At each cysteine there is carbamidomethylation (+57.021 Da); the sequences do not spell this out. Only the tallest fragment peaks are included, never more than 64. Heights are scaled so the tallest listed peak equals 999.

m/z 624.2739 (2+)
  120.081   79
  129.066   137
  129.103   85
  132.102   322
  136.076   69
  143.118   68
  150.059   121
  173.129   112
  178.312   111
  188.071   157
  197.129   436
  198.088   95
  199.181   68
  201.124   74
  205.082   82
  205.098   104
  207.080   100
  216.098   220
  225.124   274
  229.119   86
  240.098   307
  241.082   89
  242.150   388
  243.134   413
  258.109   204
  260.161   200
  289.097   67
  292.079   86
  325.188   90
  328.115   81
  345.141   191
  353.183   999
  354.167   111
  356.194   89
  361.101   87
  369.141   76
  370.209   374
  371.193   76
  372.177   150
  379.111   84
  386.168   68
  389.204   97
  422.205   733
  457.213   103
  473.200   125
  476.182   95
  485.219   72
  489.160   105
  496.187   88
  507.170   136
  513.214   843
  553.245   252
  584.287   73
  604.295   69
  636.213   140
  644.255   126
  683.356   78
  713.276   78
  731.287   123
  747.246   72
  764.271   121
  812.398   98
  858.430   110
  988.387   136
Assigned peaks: 132.102 -> y1+; 260.161 -> y2+; 389.204 -> y3+; 604.295 -> y5+; 225.124 -> b2+; 353.183 -> b3+; 513.214 -> b4+; 644.255 -> b5+; 731.287 -> b6+; 988.387 -> b8+; 242.150 -> y2-H2O+; 243.134 -> y2-NH3+; 371.193 -> y3-H2O+; 372.177 -> y3-NH3+; 496.187 -> b4-NH3+; 713.276 -> b6-H2O+; 197.129 -> a2+; 325.188 -> a3+; 485.219 -> a4+; 198.088 -> internal-SQ-H2O; 216.098 -> internal-SQ; 240.098 -> internal-QE-H2O; 258.109 -> internal-QE; 289.097 -> internal-QC; 292.079 -> internal-CM; 345.141 -> internal-SQE; 361.101 -> internal-CMS-H2O; 379.111 -> internal-CMS; 386.168 -> internal-QEQ; 473.200 -> internal-SQEQ; 476.182 -> internal-MSQE; 507.170 -> internal-QCMS
Leading candidate: (pyro)-QLQCMSQEQL 0.99
Modifications: cyclisation to pyroglutamate on the N-terminus
Formula: C50H82N14O19S2
Theoretical neutral mass: 1246.5322 Da
Share of listed intensity explained: 62%
Protein: N-acetylmuramoyl-L-alanine amidase (PGLYRP2, Q96PD5)
Location: 352-361
Taxon: Homo sapiens
Residues the ladder does not order: Q1-L2

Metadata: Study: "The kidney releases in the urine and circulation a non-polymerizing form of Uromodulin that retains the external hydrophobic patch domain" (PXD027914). The sample originates from Homo sapiens. The sample: method: Orbitrap Fusion Lumos, chymotrypsin digest, EThcD. The peptides come from proteins digested with chymotrypsin. Fragmented by HCD.